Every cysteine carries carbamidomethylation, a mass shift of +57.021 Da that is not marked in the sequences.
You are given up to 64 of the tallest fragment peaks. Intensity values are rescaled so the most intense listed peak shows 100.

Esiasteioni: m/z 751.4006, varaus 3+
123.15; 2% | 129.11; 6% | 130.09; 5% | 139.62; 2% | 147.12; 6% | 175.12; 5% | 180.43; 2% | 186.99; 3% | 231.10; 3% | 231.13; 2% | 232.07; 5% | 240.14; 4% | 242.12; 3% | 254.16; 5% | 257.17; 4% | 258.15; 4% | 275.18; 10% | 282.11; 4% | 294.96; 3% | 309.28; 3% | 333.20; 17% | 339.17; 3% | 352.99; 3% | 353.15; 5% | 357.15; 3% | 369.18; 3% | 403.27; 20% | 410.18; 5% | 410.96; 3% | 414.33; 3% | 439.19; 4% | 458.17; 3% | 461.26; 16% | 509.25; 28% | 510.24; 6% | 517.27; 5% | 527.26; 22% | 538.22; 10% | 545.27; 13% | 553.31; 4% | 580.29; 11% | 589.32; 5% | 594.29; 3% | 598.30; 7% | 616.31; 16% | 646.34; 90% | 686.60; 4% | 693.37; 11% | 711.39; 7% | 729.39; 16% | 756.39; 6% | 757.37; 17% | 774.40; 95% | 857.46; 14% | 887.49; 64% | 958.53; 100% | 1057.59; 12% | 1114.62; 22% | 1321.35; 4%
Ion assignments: y1 +R (175.12) | y3 +GT (333.20) | y4 +Q (461.26) | y5 +Q (589.32) | y6 +G (646.34) | y7 +Q (774.40) | y8 +I (887.49) | y9 +A (958.53) | y10 +V (1057.59) | y11 +G (1114.62) | y7-H2O (756.39) | y7-NH3 (757.37)
Match: HEKVQKASTEGVAIQGQQGTR
Reliability: 0.60
Next best: another sequence or form, 0.40
Observed mass: 2251.180 Da

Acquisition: organism=Homo sapiens. MS/MS fragmentation: HCD.